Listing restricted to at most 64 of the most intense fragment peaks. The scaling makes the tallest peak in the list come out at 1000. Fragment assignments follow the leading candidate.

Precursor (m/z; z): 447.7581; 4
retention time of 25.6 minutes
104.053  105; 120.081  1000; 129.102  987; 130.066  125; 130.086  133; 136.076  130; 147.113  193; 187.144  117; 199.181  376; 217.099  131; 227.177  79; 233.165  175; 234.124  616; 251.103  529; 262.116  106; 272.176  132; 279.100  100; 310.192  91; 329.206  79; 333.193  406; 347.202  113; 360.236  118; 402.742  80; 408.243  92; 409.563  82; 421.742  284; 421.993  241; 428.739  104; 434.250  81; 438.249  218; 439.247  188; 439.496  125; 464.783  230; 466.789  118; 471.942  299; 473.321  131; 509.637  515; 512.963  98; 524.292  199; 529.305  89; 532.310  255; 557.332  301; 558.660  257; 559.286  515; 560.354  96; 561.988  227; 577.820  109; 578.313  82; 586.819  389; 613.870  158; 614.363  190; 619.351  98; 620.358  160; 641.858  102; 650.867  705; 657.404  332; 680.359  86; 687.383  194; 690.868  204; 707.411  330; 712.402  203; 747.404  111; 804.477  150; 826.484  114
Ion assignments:
120.081,immonium F
129.102,y1-H2O
130.086,y1-NH3
147.113,y1
199.181,int(LI-CO)
227.177,int(LI)
234.124,a2
262.116,b2
310.192,y7³⁺
333.193,y2
408.243,y6²⁺
434.250,y10³⁺
464.783,y7²⁺
471.942,y11³⁺
509.637,y12³⁺
529.305,y8²⁺
558.660,y13³⁺
559.286,y4
577.820,y9-H2O²⁺
586.819,y9²⁺
641.858,y10-H2O²⁺
650.867,y10²⁺
687.383,y5
707.411,y11²⁺
Best hit: NFLIKDELKKPEWK - 99%
Theoretical neutral mass: 1786.9982 Da; Mass error: +2.9 ppm; Intensity explained: 55%; Source protein: GLPGLI family protein (Celly_1961, F0RD82); Location: 122-135; Precursor neutral mass: 1787.003 Da

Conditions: The study covers Cellulophaga lytica and Pseudosulfitobacter pseudonitzschiae. The sample: material: cells from agar colonies; medium: RMAR agar (1.2% agar). The proteins had been digested by trypsin. Spectra were acquired by HCD fragmentation; the instrument was Orbitrap Exploris 480.